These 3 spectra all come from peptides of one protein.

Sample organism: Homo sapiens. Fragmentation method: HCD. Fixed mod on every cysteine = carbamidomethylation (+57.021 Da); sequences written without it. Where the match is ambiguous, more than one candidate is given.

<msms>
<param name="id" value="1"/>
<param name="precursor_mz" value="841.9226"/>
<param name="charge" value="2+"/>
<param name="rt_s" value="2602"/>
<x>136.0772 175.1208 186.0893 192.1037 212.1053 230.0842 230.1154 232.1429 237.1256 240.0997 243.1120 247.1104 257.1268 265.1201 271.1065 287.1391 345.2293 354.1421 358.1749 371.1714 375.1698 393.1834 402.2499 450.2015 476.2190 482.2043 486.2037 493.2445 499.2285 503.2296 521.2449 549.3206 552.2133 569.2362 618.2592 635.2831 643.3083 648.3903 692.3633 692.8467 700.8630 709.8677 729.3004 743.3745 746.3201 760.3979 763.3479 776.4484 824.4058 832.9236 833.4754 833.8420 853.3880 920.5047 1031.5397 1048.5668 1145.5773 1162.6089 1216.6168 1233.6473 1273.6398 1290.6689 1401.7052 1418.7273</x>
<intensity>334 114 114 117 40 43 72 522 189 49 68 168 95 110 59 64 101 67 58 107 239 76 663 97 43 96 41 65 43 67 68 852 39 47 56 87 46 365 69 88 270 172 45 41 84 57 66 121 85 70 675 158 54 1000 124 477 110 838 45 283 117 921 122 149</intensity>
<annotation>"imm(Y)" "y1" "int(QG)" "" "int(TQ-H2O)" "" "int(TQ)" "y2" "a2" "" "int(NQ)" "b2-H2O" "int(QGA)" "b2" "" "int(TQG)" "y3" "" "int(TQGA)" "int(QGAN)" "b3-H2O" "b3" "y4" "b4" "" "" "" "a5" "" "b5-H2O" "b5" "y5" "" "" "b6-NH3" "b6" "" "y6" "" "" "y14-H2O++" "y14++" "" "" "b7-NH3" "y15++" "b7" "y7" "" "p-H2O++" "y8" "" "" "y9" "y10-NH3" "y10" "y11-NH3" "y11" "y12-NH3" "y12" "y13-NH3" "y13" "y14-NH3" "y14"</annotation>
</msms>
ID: YTQGANQSGQVFGLGR (prob. 0.99)

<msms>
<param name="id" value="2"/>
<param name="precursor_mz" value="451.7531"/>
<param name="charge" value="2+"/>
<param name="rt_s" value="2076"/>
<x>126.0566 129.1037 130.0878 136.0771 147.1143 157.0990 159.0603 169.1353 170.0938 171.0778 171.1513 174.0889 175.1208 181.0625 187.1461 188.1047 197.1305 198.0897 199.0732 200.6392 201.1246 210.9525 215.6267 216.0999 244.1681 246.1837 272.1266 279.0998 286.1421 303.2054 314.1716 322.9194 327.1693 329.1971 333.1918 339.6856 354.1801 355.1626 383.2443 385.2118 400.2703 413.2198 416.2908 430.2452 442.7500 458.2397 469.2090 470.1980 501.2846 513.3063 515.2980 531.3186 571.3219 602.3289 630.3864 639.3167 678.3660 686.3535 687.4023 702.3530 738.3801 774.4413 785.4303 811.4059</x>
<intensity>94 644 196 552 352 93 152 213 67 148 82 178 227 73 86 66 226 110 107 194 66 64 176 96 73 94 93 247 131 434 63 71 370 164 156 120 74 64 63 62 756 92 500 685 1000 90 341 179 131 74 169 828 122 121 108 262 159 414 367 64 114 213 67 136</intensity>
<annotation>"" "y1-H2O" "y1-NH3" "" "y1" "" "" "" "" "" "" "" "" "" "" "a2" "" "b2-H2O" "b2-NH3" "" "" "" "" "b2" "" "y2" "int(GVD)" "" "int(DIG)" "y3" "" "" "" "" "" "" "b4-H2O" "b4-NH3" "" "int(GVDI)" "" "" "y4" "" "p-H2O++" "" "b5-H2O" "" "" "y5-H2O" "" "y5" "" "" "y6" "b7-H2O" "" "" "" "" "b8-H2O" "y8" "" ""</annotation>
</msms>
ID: QSGVDIGVK (prob. 0.99)

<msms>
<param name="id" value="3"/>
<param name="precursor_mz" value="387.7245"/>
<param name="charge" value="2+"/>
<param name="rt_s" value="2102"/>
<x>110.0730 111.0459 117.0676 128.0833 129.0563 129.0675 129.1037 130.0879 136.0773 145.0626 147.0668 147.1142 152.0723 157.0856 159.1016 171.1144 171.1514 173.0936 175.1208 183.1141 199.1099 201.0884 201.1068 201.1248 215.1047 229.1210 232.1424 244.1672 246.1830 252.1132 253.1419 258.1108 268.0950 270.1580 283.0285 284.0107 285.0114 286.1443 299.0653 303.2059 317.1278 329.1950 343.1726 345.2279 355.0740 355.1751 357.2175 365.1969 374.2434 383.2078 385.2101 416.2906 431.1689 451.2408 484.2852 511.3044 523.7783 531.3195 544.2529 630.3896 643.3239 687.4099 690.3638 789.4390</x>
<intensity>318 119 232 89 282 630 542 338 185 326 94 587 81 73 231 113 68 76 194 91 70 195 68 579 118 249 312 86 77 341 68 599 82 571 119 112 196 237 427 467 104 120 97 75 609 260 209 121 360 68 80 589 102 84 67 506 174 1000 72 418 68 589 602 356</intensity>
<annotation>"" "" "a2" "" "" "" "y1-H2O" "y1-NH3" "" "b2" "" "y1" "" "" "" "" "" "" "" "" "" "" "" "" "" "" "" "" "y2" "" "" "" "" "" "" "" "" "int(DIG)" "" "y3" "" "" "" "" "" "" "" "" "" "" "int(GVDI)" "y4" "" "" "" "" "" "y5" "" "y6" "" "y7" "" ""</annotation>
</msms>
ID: SGVDIGVK (prob. 0.99)

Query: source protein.
Calponin-2 (CNN2, Q99439).

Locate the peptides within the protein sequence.
QSGVDIGVK (137-145), SGVDIGVK (138-145), YTQGANQSGQVFGLGR (251-266).

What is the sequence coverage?
25 of 309 residues (8%).